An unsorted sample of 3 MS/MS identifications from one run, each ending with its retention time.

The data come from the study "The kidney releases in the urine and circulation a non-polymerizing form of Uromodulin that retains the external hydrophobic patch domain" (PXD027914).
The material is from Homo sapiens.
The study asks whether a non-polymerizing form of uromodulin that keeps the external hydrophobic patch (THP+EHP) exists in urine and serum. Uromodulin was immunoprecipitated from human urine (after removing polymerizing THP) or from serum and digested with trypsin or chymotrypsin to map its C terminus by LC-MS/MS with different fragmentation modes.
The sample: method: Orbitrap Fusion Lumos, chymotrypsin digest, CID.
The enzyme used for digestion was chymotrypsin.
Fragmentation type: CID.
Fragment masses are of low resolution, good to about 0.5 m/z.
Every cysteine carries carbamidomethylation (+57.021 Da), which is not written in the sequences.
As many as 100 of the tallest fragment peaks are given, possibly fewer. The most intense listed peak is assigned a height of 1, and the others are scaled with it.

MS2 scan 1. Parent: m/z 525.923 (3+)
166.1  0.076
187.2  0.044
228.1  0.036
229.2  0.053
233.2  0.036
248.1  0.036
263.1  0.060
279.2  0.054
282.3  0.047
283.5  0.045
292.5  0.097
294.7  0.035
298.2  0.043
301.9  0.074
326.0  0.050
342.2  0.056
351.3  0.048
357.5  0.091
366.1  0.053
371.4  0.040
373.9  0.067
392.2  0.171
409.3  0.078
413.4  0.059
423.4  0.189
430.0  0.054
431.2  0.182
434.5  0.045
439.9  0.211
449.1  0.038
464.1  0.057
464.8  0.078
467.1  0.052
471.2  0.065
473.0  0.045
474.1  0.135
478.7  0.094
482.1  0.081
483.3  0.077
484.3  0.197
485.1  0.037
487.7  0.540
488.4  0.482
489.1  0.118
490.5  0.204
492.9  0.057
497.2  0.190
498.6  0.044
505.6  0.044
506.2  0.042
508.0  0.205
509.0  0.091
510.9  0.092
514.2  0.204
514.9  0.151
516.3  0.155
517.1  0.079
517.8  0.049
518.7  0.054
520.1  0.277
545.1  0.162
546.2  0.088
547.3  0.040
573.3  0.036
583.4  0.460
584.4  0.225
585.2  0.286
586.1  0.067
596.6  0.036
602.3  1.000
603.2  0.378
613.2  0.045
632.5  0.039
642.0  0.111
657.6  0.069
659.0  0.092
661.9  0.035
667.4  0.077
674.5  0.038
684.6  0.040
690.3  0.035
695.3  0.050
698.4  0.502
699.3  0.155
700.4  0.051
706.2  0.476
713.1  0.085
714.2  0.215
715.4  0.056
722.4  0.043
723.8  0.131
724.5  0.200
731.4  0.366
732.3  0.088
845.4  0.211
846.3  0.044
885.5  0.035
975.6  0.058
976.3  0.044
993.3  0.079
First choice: RVDLVDFEGNHQF
How sure: secure
Matched peaks: 166.1 (y1), 431.2 (y3), 545.1 (y4), 602.3 (y5), 731.4 (y6), 439.9 (y7++), 497.2 (y8++), 484.3 (b4), 583.4 (b5), 698.4 (b6), 845.4 (b7), 423.4 (b7++), 487.7 (b8++), 516.3 (b9++), 573.3 (b10++), 642.0 (b11++), 706.2 (b12++), 585.2 (y5-NH3), 478.7 (b8-H2O++), 520.1 (precursor-H2O+++), 485.1 (b4 13C), 584.4 (b5 13C), 586.1 (y5-NH3 13C), 699.3 (b6 13C), 732.3 (y6 13C), 846.3 (b7 13C)
Retention time: 68.9 min

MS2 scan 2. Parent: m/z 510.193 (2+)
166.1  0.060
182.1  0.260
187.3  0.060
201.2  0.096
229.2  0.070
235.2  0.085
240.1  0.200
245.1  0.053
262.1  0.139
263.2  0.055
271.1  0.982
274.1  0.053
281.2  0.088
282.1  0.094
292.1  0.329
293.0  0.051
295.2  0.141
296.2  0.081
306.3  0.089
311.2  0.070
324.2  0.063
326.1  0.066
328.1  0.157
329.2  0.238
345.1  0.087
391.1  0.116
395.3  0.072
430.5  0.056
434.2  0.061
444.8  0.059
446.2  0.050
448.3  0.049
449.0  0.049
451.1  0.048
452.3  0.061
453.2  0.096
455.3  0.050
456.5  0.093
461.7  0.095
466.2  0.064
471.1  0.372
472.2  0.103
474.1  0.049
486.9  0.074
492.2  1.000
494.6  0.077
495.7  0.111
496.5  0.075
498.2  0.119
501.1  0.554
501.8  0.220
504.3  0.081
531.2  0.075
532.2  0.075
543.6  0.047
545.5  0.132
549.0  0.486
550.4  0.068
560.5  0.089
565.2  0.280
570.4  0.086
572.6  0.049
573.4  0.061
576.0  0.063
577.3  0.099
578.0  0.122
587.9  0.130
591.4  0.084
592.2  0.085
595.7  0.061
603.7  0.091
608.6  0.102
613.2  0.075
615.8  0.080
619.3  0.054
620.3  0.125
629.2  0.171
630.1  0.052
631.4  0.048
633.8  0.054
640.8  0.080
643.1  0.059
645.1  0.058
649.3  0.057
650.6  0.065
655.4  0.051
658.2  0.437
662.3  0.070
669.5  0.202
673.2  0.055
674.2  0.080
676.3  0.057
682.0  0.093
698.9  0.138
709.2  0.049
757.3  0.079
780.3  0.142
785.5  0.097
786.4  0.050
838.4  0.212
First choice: DFQGTCEY
How sure: secure
Matched peaks: 182.1 (y1), 311.2 (y2), 471.1 (y3), 629.2 (y5), 757.3 (y6), 391.1 (b3), 448.3 (b4), 709.2 (b6), 838.4 (b7), 245.1 (b2-H2O), 531.2 (b5-H2O), 532.2 (b5-NH3), 235.2 (a2), 501.1 (precursor-H2O++), 472.2 (y3 13C), 630.1 (y5 13C)
Retention time: 41.6 min

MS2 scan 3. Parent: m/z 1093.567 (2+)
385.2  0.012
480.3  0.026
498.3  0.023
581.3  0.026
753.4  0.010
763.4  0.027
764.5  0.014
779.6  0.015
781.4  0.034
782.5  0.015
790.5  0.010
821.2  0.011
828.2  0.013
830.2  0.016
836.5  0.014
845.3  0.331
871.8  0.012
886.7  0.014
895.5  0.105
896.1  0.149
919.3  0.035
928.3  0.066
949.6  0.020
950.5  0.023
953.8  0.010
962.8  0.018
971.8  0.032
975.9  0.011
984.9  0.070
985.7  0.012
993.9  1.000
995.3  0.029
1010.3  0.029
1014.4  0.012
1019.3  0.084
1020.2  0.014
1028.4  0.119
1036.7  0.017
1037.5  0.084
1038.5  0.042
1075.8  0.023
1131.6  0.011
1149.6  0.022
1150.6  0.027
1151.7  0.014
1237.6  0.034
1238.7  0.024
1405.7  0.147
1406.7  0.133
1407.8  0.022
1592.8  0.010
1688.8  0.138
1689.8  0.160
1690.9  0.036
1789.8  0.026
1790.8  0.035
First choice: SLPVTPGEPASISCRSSQSLL
How sure: probable
Matched peaks: 790.5 (y7), 950.5 (y8), 1037.5 (y9), 1150.6 (y10), 1237.6 (y11), 1405.7 (y13), 1688.8 (y16), 845.3 (y16++), 1789.8 (y17), 895.5 (y17++), 993.9 (y19++), 498.3 (b5), 781.4 (b8), 949.6 (b10), 1149.6 (b12), 1028.4 (b20++), 480.3 (b5-H2O), 763.4 (b8-H2O), 1131.6 (b12-H2O), 764.5 (b8-H2O 13C), 782.5 (b8 13C), 1038.5 (y9 13C), 1151.7 (y10 13C), 1238.7 (y11 13C), 1406.7 (y13 13C), 1689.8 (y16 13C), 1790.8 (y17 13C)
Retention time: 86.2 min